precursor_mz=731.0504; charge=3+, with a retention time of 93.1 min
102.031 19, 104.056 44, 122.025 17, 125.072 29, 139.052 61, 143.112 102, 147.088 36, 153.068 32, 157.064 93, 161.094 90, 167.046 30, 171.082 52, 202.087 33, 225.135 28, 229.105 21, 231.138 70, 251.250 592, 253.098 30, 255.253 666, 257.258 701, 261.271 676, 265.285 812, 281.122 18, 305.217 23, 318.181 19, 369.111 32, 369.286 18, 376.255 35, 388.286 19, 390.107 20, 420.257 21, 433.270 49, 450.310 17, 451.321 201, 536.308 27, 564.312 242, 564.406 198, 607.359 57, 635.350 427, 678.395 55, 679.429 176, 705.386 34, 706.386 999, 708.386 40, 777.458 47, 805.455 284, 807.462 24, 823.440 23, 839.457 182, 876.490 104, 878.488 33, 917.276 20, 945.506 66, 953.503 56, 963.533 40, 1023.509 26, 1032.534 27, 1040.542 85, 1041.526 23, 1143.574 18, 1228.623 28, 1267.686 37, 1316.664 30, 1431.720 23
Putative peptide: (+304.21)-AGMAAVASSTSNC(+57.02)DLK(+304.21) 0.99
Molecular formula: C78[13C]14H157N21[15N]4O31S2; Calculated monoisotopic mass: 2190.1270 Da; Error: +1.1 ppm; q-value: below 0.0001; Neutral mass: 2190.129 Da
Fragment matches:
* 376.255 = b_1
* 390.107 = int. NC(+57.02)D
* 433.270 = b_2
* 451.321 = y_1
* 536.308 = a_3
* 564.312 = b_3
* 564.406 = y_2
* 607.359 = a_4
* 635.350 = b_4
* 678.395 = a_5
* 679.429 = y_3
* 706.386 = b_5
* 777.458 = a_6
* 805.455 = b_6
* 839.457 = y_4
* 876.490 = b_7
* 945.506 = b_8-H2O
* 953.503 = y_5
* 963.533 = b_8
* 1023.509 = y_6-NH3
* 1032.534 = b_9-H2O
* 1040.542 = y_6
* 1228.623 = y_8

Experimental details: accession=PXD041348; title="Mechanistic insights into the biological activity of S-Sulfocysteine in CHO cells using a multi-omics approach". Biological source: Cricetulus griseus. The sample: run type: fraction series; strain: CHO-K1 GS; material: cells; extract: tryptic peptides, high pH reversed-phase fraction; fraction: fraction 3. The protease here was trypsin. Which instrument? timsTOF Pro.